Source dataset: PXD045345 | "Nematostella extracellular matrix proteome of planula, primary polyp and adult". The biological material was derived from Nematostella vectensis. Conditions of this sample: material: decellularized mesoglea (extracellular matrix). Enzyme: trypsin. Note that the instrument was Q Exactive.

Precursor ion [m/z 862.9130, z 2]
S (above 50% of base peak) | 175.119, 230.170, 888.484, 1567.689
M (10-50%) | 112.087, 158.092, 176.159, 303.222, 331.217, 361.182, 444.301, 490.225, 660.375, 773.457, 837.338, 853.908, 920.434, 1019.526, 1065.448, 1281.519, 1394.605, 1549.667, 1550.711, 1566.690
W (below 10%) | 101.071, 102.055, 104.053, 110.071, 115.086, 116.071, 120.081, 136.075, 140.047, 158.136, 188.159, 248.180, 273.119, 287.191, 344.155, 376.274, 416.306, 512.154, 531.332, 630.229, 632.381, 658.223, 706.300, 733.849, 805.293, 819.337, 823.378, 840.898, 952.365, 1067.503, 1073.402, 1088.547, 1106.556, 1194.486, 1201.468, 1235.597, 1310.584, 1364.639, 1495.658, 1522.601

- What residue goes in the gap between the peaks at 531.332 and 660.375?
  Between the peaks lies a gap of 129.043, matching glutamate (E), for which the residue mass is 129.043.

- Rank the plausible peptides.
  [+229.1629]-TLSELDMSEEADR (very high)

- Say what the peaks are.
  y1 +R at 175.12, y3 +AD at 361.18, y4 +E at 490.23, y6 +SE at 706.30, y7 +M at 837.34, y8 +D at 952.37, y9 +L at 1065.45, y10 +E at 1194.49, y11 +S at 1281.52, y12 +L at 1394.61, b1 +[+229.1629]-T at 331.22, b2 +L at 444.30, b3 +S at 531.33, b4 +E at 660.38, b5 +L at 773.46, b6 +D at 888.48, b7 +M at 1019.53, b8 +S at 1106.56, b9 +E at 1235.60, b10 +E at 1364.64, b12 +AD at 1550.71, y1-17 at 158.09, y2-17 at 273.12, y3-17 at 344.16, b8-18 at 1088.55, a1 at 303.22, a2 at 416.31, a4 at 632.38, precursor-18(2+) at 853.91, imm. E at 102.06, imm. M at 104.05, imm. R-17 at 112.09, cleaved tag at 230.17